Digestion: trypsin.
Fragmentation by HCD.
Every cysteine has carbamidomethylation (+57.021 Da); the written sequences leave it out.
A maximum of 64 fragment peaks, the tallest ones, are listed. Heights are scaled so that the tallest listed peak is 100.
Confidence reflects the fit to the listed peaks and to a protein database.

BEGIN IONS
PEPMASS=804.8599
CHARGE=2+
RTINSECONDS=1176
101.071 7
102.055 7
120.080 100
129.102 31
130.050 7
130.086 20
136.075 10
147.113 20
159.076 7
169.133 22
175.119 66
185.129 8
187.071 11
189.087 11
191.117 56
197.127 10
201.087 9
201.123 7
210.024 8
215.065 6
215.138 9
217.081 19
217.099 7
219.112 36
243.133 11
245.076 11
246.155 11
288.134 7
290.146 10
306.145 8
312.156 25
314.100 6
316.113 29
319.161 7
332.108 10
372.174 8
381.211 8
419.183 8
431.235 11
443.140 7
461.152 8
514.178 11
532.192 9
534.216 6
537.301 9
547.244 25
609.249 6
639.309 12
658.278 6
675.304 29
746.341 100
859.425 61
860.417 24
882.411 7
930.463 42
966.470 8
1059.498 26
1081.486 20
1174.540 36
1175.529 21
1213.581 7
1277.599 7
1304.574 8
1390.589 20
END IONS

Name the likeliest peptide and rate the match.
AFSEDEALAQQEN[Deamidated]R, almost certain, 99%

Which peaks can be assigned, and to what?
imm(Q) at 101.07, imm(E) at 102.06, imm(F) at 120.08, y1 at 175.12, internal AL at 185.13, internal SE-CO at 189.09, a2 at 191.12, internal EA at 201.09, internal SE at 217.08, b2 at 219.11, internal ED at 245.08, b3-H2O at 288.13, y2 at 290.15, b3 at 306.15, internal SED-H2O at 314.10, internal DEA at 316.11, internal SED at 332.11, y3 at 419.18, internal SEDE at 461.15, y4 at 547.24, y5-NH3 at 658.28, y5 at 675.30, y6 at 746.34, y7 at 859.43, y8 at 930.46, y9 at 1059.50, y10 at 1174.54, y12 at 1390.59

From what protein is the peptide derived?
Rho GTPase-activating protein 39 (ARHGAP39, Q9C0H5), residues 602 to 615.